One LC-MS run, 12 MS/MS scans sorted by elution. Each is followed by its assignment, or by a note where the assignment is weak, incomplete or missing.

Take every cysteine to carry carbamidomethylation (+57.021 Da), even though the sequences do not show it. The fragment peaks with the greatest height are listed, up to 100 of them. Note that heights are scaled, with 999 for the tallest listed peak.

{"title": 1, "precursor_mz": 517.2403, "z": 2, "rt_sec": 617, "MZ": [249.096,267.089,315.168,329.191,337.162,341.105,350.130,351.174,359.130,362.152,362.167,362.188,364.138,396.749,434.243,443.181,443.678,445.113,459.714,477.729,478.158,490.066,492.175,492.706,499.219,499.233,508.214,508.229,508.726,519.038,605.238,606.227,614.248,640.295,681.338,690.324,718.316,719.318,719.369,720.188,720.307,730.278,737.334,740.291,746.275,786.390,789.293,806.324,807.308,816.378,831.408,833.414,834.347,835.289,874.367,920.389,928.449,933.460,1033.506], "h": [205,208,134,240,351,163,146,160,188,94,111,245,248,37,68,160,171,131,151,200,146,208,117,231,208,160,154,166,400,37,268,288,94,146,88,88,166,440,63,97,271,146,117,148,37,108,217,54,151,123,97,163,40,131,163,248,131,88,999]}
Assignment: unassigned

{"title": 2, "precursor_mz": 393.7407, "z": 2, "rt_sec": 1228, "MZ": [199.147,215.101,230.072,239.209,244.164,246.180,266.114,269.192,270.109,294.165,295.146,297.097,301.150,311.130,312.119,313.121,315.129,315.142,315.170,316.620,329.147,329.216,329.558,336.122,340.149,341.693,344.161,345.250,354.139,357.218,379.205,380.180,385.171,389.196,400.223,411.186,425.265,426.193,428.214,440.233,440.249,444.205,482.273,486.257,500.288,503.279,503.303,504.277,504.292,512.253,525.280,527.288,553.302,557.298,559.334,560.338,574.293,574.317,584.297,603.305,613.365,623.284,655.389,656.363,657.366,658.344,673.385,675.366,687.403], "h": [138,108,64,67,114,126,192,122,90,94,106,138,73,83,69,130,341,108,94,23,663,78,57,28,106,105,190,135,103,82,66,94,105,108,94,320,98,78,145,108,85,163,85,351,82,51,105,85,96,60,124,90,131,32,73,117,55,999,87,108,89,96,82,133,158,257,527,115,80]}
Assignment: unassigned

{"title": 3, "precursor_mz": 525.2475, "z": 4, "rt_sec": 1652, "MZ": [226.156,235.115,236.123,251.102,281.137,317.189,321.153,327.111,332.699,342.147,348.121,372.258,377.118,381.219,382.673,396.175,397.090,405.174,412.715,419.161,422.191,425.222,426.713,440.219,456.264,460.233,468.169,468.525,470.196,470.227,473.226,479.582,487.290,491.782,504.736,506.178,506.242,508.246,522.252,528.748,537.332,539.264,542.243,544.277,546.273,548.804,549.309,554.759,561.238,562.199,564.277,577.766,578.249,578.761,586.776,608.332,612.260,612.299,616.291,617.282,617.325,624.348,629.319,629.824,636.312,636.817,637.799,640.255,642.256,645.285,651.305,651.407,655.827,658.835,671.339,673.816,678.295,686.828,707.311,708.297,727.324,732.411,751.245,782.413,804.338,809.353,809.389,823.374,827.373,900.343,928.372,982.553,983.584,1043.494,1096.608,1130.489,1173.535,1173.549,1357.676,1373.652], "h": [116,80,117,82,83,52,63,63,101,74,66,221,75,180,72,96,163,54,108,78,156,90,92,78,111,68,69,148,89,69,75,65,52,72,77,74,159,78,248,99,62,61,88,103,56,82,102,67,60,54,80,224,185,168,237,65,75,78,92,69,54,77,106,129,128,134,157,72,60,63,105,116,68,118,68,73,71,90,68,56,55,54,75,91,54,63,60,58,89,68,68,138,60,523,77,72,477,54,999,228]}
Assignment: none found
Part of the spectrum fits: GKDYNFTVENM[Oxidation]SAHDKPK, 4+, precursor 525.00. Ions: y3 372.258, y4 487.290, y5 624.348, y7 782.413, y9 1043.494

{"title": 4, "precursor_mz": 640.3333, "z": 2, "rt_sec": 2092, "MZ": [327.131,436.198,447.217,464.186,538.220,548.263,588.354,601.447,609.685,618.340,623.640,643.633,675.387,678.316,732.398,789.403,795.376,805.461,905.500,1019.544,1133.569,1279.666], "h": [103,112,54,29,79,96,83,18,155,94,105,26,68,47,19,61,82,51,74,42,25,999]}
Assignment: unknown

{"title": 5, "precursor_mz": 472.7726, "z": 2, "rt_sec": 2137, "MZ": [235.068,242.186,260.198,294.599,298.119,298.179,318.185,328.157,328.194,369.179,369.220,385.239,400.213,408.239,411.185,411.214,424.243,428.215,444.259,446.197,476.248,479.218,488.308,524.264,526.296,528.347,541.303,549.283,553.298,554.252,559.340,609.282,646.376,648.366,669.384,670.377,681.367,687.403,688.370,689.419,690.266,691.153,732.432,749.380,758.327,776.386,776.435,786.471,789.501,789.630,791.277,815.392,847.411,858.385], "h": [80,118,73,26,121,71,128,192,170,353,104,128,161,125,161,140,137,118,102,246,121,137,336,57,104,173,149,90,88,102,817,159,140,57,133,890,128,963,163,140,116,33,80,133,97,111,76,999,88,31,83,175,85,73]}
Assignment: GTVQADILK
Certainty: almost certain
Could also be: nothing close
Theoretical neutral mass: 943.5338 Da
Error: -3.4 ppm
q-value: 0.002
Peak identities:
242.186 y2-18
260.198 y2
369.179 b4-17
428.215 QADI internal
444.259 y8(2+)
488.308 y4
554.252 b6-18
559.340 y5
669.384 y6-18
670.377 y6-17
687.403 y6
786.471 y7

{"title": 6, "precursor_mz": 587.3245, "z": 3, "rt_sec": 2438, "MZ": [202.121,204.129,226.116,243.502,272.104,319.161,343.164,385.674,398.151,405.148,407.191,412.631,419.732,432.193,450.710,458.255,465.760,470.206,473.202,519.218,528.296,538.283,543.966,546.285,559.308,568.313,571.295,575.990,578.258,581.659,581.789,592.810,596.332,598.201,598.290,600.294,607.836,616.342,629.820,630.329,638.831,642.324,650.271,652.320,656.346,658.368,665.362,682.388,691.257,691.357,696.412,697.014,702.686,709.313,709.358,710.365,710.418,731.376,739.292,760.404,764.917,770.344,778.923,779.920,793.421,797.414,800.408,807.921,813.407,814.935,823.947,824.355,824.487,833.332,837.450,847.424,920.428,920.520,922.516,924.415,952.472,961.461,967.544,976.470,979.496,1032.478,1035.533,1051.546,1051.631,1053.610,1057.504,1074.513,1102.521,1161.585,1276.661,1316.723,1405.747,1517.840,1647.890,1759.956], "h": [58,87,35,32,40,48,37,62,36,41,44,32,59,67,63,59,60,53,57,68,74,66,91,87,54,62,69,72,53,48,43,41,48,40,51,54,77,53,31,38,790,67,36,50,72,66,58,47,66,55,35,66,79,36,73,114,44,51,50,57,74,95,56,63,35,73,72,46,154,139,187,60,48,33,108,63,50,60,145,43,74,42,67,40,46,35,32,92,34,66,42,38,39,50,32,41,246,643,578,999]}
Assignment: no confident match

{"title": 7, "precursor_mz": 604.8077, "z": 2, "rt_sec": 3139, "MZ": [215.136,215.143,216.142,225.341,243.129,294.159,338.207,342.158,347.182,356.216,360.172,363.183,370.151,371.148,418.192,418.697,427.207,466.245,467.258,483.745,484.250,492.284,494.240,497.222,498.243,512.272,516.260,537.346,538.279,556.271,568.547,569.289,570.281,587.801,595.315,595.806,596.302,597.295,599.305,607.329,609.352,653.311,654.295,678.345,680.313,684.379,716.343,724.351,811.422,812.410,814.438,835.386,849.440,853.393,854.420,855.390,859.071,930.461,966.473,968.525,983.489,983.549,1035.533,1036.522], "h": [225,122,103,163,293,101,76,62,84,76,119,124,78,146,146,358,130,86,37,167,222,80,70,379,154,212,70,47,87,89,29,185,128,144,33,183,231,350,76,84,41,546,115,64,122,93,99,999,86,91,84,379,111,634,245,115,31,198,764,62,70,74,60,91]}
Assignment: unknown

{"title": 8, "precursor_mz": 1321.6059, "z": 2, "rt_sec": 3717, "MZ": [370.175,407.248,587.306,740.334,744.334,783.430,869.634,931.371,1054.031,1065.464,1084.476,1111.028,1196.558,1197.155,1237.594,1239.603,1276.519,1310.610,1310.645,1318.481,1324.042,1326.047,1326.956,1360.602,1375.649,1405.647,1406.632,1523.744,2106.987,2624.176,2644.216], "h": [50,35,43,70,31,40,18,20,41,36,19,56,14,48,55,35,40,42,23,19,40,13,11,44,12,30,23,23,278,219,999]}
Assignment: unknown

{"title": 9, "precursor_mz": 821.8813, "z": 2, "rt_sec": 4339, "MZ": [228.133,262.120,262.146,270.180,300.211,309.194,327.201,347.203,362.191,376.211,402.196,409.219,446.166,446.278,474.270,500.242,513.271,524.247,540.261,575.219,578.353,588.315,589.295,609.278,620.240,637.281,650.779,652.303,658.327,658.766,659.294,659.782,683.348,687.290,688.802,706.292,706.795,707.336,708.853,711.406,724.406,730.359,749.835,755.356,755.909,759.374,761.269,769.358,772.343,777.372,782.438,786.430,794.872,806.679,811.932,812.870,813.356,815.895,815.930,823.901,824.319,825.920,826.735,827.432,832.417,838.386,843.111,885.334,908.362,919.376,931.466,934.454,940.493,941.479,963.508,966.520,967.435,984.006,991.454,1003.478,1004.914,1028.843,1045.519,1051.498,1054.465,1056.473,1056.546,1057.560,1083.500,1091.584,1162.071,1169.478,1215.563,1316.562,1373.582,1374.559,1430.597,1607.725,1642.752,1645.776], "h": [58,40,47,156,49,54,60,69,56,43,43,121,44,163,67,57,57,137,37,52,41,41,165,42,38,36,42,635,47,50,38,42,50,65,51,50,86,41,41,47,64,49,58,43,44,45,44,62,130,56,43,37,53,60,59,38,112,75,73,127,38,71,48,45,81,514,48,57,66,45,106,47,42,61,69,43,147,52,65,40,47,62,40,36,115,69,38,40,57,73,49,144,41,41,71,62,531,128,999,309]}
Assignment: no reliable match
Part of the spectrum fits: VLGGFNSEWQDFSR, 2+, precursor 821.38. Ions: b3 270.180, b4 327.201, y3 409.219, b5 474.270, y4 524.247, b6 588.315, y5 652.303, y6 838.386, y8 1054.465

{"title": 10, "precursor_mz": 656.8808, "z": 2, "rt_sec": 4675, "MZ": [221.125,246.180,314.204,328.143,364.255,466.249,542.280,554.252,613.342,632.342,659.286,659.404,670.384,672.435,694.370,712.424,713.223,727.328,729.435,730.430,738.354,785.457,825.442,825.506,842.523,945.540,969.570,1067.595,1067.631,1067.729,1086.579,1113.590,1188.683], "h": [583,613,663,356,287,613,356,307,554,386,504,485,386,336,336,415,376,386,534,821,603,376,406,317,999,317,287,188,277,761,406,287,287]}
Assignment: no reliable match

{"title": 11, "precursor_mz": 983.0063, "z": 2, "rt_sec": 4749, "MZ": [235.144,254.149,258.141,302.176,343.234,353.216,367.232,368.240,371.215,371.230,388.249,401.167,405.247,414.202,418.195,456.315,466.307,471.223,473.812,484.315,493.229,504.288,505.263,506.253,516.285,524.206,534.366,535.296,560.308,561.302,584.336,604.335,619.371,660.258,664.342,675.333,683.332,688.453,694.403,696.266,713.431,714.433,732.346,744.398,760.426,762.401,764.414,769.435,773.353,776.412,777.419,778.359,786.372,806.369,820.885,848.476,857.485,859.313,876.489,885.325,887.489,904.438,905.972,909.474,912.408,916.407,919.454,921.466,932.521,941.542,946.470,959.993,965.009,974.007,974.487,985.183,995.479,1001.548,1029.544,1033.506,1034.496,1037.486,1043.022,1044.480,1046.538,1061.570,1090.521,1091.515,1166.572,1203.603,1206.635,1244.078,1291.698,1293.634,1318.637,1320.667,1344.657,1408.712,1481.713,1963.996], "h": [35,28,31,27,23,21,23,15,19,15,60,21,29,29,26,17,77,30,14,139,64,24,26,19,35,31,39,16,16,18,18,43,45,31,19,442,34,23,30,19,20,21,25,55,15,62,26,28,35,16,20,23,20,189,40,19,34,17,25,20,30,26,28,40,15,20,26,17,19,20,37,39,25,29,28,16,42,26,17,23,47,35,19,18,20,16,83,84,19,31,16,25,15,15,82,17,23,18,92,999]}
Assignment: unassigned

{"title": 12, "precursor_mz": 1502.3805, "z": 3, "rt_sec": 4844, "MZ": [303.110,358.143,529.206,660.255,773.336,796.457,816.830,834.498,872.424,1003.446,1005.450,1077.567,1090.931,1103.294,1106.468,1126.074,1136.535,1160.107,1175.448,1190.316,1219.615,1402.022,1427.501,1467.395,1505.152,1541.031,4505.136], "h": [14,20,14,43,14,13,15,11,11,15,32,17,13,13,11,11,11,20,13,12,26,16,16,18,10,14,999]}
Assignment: unknown

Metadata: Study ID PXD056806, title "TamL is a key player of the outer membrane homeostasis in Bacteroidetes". The material is from Flavobacterium johnsoniae. Conditions of this sample: medium: CYE medium. enzyme=trypsin. MS used: timsTOF Pro.